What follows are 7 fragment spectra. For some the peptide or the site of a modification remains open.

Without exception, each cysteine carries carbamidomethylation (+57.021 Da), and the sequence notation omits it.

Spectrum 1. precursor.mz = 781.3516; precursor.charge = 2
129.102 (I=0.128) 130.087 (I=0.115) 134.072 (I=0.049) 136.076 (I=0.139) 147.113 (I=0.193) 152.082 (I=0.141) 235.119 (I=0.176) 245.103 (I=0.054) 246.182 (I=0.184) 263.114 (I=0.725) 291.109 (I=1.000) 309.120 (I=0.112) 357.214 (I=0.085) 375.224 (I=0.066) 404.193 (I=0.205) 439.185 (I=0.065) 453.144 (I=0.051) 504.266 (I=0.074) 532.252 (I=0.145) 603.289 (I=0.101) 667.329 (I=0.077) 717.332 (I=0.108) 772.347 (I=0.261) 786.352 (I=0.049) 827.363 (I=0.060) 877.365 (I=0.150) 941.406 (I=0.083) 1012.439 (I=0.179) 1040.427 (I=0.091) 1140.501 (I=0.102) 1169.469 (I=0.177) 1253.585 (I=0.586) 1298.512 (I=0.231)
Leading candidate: [Acetyl]-HELQANCYEEVK
Match probability: 99%
Close rivals: none found
Assignments: 291.109 = b2-H2O; 1253.585 = y10; 772.347 = p-H2O(2+); 1298.512 = b10-H2O; 404.193 = b3-H2O; 147.113 = y1; 246.182 = y2; 1012.439 = y8; 1169.469 = b9-H2O; 877.365 = b7-H2O; 532.252 = b4-H2O; 152.082 = a1; 136.076 = imm Y; 129.102 = y1-H2O; 130.087 = y1-NH3; 309.120 = b2; 717.332 = b6-H2O; 1140.501 = y9; 603.289 = b5-H2O; 1040.427 = b8-H2O; 357.214 = y3-H2O; 941.406 = y7; 667.329 = y5; 504.266 = y4; 375.224 = y3; 439.185 = b7-H2O(2+); 827.363 = y6; 453.144 = internal-CYE

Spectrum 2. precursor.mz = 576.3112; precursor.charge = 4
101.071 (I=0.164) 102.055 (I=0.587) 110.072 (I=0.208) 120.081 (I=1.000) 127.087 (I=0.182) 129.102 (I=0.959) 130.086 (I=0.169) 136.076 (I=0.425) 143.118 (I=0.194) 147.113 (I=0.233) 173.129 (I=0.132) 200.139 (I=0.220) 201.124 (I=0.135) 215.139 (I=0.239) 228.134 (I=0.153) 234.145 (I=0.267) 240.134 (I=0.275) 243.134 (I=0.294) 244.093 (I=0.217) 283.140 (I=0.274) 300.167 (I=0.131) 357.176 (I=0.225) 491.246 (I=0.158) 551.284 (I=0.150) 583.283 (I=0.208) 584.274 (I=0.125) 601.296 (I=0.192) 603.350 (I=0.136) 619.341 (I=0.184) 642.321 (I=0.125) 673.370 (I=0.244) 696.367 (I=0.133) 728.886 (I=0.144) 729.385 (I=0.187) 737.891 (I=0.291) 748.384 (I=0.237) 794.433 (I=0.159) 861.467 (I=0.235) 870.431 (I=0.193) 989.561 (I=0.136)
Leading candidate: [Carbamyl]-QKVDSLLENLEKIEKEQSK with an M+1 precursor
Match probability: 90%
Close rivals: none found
Assignments: 129.102 = y1-H2O; 102.055 = imm E; 737.891 = y12(2+); 283.140 = b2-NH3; 234.145 = y2; 673.370 = y11(2+); 748.384 = y6; 861.467 = y7; 147.113 = y1; 357.176 = internal-LEN; 583.283 = b5-H2O; 601.296 = b5; 729.385 = y12-NH3(2+); 619.341 = y5; 130.086 = y1-NH3; 101.071 = imm Q; 794.433 = y13(2+); 491.246 = y4; 728.886 = y12-H2O(2+); 989.561 = y8; 696.367 = b6-H2O; 300.167 = b2

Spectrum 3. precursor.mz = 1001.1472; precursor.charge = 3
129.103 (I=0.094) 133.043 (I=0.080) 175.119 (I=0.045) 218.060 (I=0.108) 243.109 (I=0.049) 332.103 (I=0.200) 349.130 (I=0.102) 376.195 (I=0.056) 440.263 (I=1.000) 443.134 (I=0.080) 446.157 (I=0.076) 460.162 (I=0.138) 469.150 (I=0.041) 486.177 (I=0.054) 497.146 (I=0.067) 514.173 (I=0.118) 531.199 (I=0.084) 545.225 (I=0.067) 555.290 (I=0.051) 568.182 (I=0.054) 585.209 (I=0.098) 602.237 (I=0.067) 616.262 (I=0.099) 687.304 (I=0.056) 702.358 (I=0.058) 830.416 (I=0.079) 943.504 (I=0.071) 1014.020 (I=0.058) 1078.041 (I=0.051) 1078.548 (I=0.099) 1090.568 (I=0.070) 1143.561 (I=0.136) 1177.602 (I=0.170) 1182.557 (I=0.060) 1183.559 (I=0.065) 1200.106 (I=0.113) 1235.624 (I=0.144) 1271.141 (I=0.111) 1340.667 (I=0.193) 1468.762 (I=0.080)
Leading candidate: CGNQAAIMELDDTLKYSFLQFDPAPR with an M+1 precursor
Match probability: 90%
Close rivals: none found
Assignments: 440.263 = y4; 332.103 = b3; 1340.667 = y11; 1177.602 = y10; 1235.624 = y21(2+); 460.162 = b4; 1143.561 = y19(2+); 514.173 = b5-NH3; 1200.106 = y20(2+); 1271.141 = y22(2+); 218.060 = b2; 1078.548 = y18(2+) isotope; 585.209 = b6-NH3; 531.199 = b5; 1468.762 = y12; 133.043 = a1; 443.134 = b4-NH3; 830.416 = y7; 943.504 = y8; 1090.568 = y9; 602.237 = b6; 702.358 = y6; 1078.041 = y18(2+); 555.290 = y5; 243.109 = internal-NQ; 175.119 = y1

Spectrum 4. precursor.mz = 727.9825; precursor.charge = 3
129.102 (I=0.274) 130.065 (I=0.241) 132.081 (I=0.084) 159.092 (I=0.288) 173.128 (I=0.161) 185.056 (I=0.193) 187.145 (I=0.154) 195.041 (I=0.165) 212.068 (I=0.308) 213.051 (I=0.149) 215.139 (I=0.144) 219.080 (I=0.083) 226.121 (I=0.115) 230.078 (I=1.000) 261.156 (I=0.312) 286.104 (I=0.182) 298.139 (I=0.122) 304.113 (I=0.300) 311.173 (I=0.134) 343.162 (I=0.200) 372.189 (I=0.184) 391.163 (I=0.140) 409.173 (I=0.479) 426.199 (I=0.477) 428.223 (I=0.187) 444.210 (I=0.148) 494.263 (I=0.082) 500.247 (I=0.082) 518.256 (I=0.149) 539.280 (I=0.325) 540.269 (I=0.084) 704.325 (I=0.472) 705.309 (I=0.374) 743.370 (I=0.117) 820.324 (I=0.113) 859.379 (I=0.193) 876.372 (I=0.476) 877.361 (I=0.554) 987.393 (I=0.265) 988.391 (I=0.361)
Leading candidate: DNLTLWTSDMQGDGEEQNK with an M+1 precursor
Match probability: 55%
Close rivals: DNLTLWTSDMQ[Deamidated]GDGEEQNK (confidence 30%)
Assignments under the best match: 230.078 = b2; 426.199 = b4-H2O; 876.372 = y8; 704.325 = y6; 988.391 = y9-NH3 isotope; 539.280 = b5-H2O; 261.156 = y2; 212.068 = b2-H2O; 304.113 = internal-TSD; 159.092 = imm W; 129.102 = y1-H2O; 987.393 = y9-NH3; 343.162 = b3; 372.189 = y3-NH3; 286.104 = internal-TSD-H2O; 187.145 = internal-LT-CO; 213.051 = b2-NH3; 518.256 = y4; 444.210 = b4; 215.139 = internal-LT; 743.370 = b6; 540.269 = b5-NH3; 500.247 = y4-H2O

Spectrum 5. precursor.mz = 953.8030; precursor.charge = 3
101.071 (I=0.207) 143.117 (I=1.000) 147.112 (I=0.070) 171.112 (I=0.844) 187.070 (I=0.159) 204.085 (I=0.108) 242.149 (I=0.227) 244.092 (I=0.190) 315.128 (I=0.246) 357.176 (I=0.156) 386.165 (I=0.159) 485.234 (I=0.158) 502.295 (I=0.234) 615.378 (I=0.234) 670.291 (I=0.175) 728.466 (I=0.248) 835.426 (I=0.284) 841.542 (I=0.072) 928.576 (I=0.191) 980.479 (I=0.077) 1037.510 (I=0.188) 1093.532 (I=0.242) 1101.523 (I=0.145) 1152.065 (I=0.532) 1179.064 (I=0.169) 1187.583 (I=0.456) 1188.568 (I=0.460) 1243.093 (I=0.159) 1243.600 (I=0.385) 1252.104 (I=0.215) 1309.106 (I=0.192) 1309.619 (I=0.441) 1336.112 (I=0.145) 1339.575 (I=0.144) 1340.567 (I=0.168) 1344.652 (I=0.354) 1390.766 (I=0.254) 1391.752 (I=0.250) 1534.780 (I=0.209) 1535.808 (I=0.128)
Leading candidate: AVADQATQNNSSHGSPDSYSLLLNQLK with an M+1 precursor
Match probability: 90%
Close rivals: none found
Assignments: 143.117 = a2; 171.112 = b2; 1152.065 = y21(2+); 1187.583 = y22(2+); 1309.619 = y24(2+) isotope; 1243.600 = y23-NH3(2+) isotope; 1344.652 = y25(2+); 1390.766 = y12; 728.466 = y6; 315.128 = internal-ADQ; 502.295 = y4; 615.378 = y5; 242.149 = b3; 101.071 = imm Q; 1309.106 = y24(2+); 928.576 = y8; 244.092 = internal-DQ; 1037.510 = y19(2+); 1179.064 = b23(2+); 187.070 = internal-AD; 1243.093 = y23-NH3(2+); 386.165 = internal-ADQA; 485.234 = b5; 357.176 = b4; 1101.523 = y20(2+); 1336.112 = y25-NH3(2+); 980.479 = y18(2+); 841.542 = y7; 147.112 = y1

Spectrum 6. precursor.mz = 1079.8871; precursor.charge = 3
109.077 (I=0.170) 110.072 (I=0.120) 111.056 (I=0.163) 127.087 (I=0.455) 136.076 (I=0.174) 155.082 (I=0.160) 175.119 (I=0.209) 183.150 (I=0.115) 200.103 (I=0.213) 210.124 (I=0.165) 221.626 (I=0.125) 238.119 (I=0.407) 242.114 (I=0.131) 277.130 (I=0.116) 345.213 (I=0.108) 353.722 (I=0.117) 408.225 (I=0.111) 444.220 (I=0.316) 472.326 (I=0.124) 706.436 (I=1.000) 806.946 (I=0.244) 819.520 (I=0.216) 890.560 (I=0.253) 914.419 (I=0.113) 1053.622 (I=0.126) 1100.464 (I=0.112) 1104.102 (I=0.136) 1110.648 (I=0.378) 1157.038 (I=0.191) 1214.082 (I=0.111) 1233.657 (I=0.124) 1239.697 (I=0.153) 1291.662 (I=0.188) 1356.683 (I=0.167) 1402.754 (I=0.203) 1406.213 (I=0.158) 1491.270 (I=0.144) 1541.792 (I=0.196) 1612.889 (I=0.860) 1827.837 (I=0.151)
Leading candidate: [Acetyl]-TTGIVMDSGDGVTHIVPIYEGYALPHAILR
Match probability: 90%
Close rivals: none found
Assignments: 706.436 = y6; 1612.889 = y14; 1110.648 = y10; 890.560 = y8; 806.946 = y14(2+); 819.520 = y7; 175.119 = y1; 1402.754 = y12; 136.076 = imm Y; 1239.697 = y11; 1053.622 = y9; 472.326 = y4; 110.072 = imm H; 353.722 = y6(2+); 345.213 = y6-NH3(2+)

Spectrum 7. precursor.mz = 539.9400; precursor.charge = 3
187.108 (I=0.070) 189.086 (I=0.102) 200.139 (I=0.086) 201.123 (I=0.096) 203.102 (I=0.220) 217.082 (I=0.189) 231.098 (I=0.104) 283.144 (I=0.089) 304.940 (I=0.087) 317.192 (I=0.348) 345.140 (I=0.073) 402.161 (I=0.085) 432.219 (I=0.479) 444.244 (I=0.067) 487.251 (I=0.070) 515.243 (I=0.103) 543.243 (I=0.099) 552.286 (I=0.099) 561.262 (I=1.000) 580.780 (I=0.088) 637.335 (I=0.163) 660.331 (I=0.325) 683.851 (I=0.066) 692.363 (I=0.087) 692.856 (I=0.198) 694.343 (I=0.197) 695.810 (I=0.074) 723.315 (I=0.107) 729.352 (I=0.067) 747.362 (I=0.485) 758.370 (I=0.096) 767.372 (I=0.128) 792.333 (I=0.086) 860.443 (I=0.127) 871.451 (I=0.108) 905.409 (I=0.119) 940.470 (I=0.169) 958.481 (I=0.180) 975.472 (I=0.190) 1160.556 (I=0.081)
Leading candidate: TDQGIKN[Deamidated]LSVEDAAR
Match probability: 99%
Close rivals: none found
Assignments: 561.262 = y5; 747.362 = y7; 432.219 = y4; 317.192 = y3; 660.331 = y6; 692.856 = y13-NH3(2+); 975.472 = y9; 217.082 = b2; 958.481 = b9; 940.470 = b9-H2O; 637.335 = y12(2+); 860.443 = y8; 871.451 = b8; 515.243 = b5; 189.086 = a2; 552.286 = y10(2+); 758.370 = b7; 201.123 = internal-LS; 692.363 = y13-H2O(2+); 402.161 = b4; 345.140 = b3; 487.251 = a5; 187.108 = internal-SV; 444.244 = internal-KN[Deamidated]LS; 729.352 = y7-H2O

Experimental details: The sample originates from Homo sapiens. The sample was digested using trypsin. The experiment used HCD for fragmentation.